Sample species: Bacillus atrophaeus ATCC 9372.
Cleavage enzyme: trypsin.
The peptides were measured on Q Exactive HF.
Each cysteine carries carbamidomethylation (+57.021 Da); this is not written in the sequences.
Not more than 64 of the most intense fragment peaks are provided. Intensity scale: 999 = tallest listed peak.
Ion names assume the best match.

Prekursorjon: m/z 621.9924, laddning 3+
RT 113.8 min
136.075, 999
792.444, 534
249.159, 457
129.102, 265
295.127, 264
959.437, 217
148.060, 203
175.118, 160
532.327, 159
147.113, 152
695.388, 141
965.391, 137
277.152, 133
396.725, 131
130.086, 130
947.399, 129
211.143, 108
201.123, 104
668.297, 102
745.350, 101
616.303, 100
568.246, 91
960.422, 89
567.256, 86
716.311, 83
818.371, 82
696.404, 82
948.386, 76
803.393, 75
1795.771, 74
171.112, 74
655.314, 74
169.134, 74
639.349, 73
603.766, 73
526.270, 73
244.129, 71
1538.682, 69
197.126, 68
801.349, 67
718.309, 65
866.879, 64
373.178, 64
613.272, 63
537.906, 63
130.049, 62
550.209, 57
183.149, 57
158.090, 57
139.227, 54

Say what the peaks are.
y1 = 175.118, y4 = 532.327, y5 = 695.388, y6 = 792.444, y6++ = 396.725, b2 = 244.129, b5 = 616.303, b6 = 745.350, b6++ = 373.178, b8 = 959.437, y1-NH3 = 158.090, internal LP-CO = 183.149, internal LP = 211.143, immonium Y = 136.075

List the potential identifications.
KDPFQEVDLPYMLLR
Match probability: 99%
Competing matches: n/a

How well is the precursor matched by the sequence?
Referenced to the computed m/z of 621.9940, the error is -2.5 ppm.